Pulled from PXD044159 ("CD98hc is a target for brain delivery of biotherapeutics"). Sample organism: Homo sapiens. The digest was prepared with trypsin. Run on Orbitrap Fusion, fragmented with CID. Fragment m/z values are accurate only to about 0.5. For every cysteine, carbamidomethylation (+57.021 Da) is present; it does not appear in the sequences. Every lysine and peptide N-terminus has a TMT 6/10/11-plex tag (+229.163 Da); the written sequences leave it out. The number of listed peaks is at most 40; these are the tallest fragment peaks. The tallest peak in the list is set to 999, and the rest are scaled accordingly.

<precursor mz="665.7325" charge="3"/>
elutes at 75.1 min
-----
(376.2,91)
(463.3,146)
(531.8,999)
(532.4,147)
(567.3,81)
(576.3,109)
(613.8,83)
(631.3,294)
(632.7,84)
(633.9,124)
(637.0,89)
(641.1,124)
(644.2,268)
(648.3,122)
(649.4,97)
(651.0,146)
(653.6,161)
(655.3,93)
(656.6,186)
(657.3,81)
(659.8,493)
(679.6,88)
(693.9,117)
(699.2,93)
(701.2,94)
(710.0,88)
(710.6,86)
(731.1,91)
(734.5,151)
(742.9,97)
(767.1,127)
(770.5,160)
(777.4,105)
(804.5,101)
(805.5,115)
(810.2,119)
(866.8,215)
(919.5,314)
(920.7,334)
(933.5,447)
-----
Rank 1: GFKGVDAQGTLSK [99%]
Formula: C81[13C]12H154N19[15N]3O25; Monoisotopic mass: 1994.1769 Da; Precursor mass error: -0.6 ppm; Intensity explained: 41%; Measured neutral mass: 1994.176 Da
Peak identities: 531.8 b6^2; 933.5 y7; 919.5 a5; 631.3 b8^2; 734.5 y5; 463.3 y2; 767.1 b11^2; 576.3 y3; 376.2 y1; 710.6 b10^2; 567.3 b7^2